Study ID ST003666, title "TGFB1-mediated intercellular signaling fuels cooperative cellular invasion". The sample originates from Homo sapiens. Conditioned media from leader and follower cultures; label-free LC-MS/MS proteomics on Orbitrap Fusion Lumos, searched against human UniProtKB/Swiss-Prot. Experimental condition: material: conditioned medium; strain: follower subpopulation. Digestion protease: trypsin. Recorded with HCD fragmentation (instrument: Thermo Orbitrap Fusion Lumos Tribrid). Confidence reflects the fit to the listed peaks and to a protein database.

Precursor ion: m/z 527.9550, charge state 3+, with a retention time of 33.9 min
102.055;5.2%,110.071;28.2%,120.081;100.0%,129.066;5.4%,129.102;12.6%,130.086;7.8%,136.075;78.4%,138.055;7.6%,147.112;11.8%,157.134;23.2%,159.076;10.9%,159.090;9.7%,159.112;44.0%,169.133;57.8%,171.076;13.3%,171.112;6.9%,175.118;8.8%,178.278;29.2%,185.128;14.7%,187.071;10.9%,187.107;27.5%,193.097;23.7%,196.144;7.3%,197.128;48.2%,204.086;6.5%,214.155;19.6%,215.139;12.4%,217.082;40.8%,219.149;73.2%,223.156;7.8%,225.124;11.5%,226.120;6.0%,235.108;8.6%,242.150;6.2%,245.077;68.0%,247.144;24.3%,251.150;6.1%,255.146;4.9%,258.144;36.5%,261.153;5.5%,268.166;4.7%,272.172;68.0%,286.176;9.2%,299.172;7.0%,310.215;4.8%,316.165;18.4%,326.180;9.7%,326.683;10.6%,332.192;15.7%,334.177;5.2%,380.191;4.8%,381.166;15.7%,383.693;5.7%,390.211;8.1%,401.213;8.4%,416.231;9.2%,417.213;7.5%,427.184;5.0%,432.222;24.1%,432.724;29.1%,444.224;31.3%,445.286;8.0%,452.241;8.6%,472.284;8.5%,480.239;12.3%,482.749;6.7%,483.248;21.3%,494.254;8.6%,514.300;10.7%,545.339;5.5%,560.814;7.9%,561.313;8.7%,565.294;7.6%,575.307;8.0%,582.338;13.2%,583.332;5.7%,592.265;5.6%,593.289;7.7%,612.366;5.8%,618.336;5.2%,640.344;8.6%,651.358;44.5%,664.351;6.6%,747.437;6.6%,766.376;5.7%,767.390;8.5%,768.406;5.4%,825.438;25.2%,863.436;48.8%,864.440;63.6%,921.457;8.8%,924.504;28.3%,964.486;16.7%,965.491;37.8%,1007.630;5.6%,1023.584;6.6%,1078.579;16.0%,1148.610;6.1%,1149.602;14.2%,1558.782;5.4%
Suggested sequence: QLGYPVVGWHIANK
Reliability: 0.99
Elemental formula: C75H112N20O18; Monoisotopic mass: 1580.8463 Da; Precursor error: -2.0 ppm; Share of listed intensity explained: 20%; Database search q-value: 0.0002; Protein match: Dystroglycan 1 (DAG1, Q14118); Protein's organism: Homo sapiens; Measured neutral mass: 1580.843 Da; Residues the ladder does not order: Q1-L2
Peak assignments: 147.112 -> y1 | 261.153 -> y2 | 332.192 -> y3 | 445.286 -> y4 | 582.338 -> y5 | 768.406 -> y6 | 825.438 -> y7 | 924.504 -> y8 | 1023.584 -> y9 | 560.814 -> y10(2+) | 242.150 -> b2 | 299.172 -> b3 | 129.102 -> y1-H2O | 130.086 -> y1-NH3 | 225.124 -> b2-NH3 | 444.224 -> b4-H2O | 640.344 -> b6-H2O | 214.155 -> a2 | 110.071 -> H immonium | 136.075 -> Y immonium | 159.090 -> W immonium | 561.313 -> y10(2+)+i
Probable second peptide in the scan: VFSVAITPDHLEPR [z=3] - 175.118 -> y1 | 247.144 -> b2 | 272.172 -> y2 | 334.177 -> b3 | 401.213 -> y3 | 514.300 -> y4 | 651.358 -> y5 | 863.436 -> y7 | 964.486 -> y8 | 1148.610 -> y10